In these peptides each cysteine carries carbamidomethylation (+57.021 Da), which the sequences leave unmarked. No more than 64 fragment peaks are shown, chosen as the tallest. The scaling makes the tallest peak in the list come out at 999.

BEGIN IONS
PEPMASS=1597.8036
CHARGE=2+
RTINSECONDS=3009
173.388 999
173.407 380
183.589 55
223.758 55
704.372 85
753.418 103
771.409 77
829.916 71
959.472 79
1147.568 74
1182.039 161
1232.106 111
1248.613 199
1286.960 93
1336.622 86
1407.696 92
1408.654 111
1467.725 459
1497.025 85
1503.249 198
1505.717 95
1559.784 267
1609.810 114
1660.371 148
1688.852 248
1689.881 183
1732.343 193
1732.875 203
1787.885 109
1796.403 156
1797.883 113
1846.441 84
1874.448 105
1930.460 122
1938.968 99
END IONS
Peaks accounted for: no assignments
Plausible peptides: none found
Measured neutral mass: 3193.593 Da

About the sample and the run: The sample material stems from Ferrimicrobium acidiphilum DSM 19497. The study asks which respiratory proteins let the acidophilic actinobacterium Ferrimicrobium acidiphilum oxidise extracellular ferrous iron, combining in situ absorbance kinetics on intact cells with genomic and proteomic analysis. For the proteome, a single cell pellet was digested and fractionated offline into 12 fractions, each analysed by LC-MS/MS. Digestion of the proteins employed trypsin. These are HCD spectra acquired on Orbitrap Fusion.